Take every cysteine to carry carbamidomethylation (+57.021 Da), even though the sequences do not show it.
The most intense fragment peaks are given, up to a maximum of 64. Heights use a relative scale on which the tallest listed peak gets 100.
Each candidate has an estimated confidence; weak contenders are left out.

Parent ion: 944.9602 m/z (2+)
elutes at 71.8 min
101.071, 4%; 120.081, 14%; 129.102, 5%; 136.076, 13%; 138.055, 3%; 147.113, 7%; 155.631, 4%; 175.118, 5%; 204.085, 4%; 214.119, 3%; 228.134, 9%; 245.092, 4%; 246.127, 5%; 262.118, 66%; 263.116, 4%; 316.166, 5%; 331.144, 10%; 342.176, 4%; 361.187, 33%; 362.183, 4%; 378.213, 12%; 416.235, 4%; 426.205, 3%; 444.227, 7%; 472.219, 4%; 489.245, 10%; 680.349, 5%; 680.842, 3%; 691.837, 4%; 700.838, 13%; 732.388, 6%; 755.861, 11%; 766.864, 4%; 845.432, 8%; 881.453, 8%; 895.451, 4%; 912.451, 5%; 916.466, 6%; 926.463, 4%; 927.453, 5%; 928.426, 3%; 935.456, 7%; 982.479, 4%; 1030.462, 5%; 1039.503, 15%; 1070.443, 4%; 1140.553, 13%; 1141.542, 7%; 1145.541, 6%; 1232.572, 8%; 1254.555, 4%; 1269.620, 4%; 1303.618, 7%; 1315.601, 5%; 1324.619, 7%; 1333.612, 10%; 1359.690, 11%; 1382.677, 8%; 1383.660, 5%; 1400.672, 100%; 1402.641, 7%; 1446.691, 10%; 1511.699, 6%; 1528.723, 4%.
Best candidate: FNVQPYTGSYSQADALK
Certainty: 99%
Modifications: none
Theoretical neutral mass: 1887.9003 Da
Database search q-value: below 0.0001
Measured neutral mass: 1887.906 Da
Order not fixed by the main ion series: F1-N2, S11-L16
Assignments: 101.07 Q immonium, 120.08 F immonium, 129.10 y1-H2O, 136.08 Y immonium, 147.11 y1, 214.12 internal NV, 228.13 internal VQ, 245.09 b2-NH3, 262.12 b2, 342.18 internal NVQ, 361.19 b3, 472.22 b4-NH3, 489.25 b4, 691.84 y13-H2O^2+, 700.84 y13^2+, 732.39 y7, 755.86 y14-H2O^2+, 895.45 y8, 982.48 y9, 1039.50 y10, 1140.55 y11, 1303.62 y12, 1400.67 y13, 1511.70 y14-NH3, 1528.72 y14
Likely co-fragmented peptide: CIGILTSGGDAPGM[Oxidation]NAAIR/2 at m/z 945.46, with 175.12 y1, 331.14 b3, 444.23 b4, 845.43 y8, 916.47 y9, 1145.54 y12, 1232.57 y13, 1333.61 y14, 1446.69 y15

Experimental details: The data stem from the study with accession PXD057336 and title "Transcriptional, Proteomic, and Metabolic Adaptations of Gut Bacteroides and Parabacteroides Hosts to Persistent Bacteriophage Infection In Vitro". Proteins were subjected to digestion with trypsin. Which instrument and fragmentation? Orbitrap Exploris 480 and HCD.